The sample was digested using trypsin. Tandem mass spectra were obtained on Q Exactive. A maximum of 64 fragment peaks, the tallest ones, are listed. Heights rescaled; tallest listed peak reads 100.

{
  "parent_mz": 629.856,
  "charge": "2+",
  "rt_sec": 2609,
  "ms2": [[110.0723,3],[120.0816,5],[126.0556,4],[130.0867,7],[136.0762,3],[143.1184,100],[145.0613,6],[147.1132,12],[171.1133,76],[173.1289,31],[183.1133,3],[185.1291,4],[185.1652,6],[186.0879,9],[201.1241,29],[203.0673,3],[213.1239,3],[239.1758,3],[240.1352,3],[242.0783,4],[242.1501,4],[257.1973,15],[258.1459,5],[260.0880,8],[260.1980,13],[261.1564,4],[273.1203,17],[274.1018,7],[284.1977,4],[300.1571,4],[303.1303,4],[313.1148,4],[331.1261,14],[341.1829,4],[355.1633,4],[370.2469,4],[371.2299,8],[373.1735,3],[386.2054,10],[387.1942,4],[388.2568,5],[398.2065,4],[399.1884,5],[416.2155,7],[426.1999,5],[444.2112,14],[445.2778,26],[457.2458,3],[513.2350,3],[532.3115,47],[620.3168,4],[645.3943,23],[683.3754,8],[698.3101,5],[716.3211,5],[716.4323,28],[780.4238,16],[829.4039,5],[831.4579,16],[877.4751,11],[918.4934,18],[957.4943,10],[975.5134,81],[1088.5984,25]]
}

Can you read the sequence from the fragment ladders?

The precursor ion (m/z 629.856, charge 2+) has a neutral mass of 1257.697 Da.

Series: y; read from: C-terminus; start: water plus a proton (19.018):
y1 147.1132: +128.0954 = K
y2 260.1980: +113.0848 = L/I
y3 388.2568: +128.0588 = Q
y4 445.2778: +57.0210 = G
y5 532.3115: +87.0337 = S
y6 645.3943: +113.0828 = L/I
y7 716.4323: +71.0380 = A
y8 831.4579: +115.0256 = D
y9 918.4934: +87.0355 = S
y10 975.5134: +57.0200 = G
y11 1088.5984: +113.0850 = L/I
Last y ion to MH+: 170.11 = a gap that could be A + V, or G + L/I

The b ladder begins at 1.007 (a proton) and is read from the N-terminus:
b2 171.1133: +170.1060 = a gap that could be A + V, or G + L/I
b3 284.1977: +113.0844 = L/I

Partial sequence: <170.1060>LGSDALSGQLK. L is written for L/I.

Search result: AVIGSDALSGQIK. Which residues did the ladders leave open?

170.1060 Da is AV, whose residues add up to 170.106.
Calculated mass 1257.693 Da; observed 1257.697 Da.

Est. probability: 0.99
Fragment ions:
  130.0867 y1-NH3
  143.1184 a2
  145.0613 internal-GS
  147.1132 y1
  171.1133 b2
  173.1289 internal-LS-CO
  183.1133 internal-LS-H2O
  185.1291 internal-AL
  186.0879 internal-GQ
  201.1241 internal-LS
  203.0673 internal-SD
  240.1352 internal-IGS-H2O
  242.0783 internal-GSD-H2O
  242.1501 internal-QI
  258.1459 internal-IGS
  260.0880 internal-GSD
  260.1980 y2
  273.1203 internal-SGQ
  274.1018 internal-SDA
  284.1977 b3
  300.1571 internal-DAL
  331.1261 internal-GSDA
  370.2469 y3-H2O
  371.2299 y3-NH3
  373.1735 internal-IGSD
  386.2054 internal-LSGQ
  388.2568 y3
  445.2778 y4
  532.3115 y5
  645.3943 y6
  716.4323 y7
  831.4579 y8
  918.4934 y9
  957.4943 y10-H2O
  975.5134 y10
  1088.5984 y11